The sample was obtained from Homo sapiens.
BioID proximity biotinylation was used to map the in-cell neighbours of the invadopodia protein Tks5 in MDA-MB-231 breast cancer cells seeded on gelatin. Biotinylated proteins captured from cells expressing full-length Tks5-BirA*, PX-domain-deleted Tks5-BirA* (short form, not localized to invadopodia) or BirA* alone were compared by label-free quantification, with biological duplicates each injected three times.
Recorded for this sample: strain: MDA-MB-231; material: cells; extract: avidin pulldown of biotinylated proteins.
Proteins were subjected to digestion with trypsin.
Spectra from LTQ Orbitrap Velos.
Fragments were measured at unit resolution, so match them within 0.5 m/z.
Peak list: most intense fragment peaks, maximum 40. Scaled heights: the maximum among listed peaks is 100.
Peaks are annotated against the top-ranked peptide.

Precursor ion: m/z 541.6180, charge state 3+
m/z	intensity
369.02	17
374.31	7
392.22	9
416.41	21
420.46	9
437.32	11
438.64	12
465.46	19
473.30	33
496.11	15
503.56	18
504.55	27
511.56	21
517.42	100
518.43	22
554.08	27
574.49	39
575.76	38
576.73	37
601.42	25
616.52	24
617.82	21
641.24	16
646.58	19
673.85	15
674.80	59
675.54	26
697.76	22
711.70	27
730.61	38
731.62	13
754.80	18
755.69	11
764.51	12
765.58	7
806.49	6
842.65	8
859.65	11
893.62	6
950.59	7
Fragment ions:
y4	416.41
y5 +T	517.42
y6 +V	616.52
y7 +N	730.61
y8 +E	859.65
y12^2+	711.70
b3 +SND(cam)	374.31
b5 +KV	601.42
b6 +Y	764.51
b7 +E	893.62
b8^2+ +N	504.55
b9^2+ +V	554.08
y5 isotope	518.43
y7 isotope	731.62
b6 isotope	765.58
What it could be:
#1 SND(cam)KVYENVTGLVK | weak
#2 (cam)-SNDKVYENVTGLVK | very weak
#3 SNDK(cam)VYENVTGLVK | very weak
Same sequence; the site is what is uncertain.
Precursor neutral mass: 1621.832 Da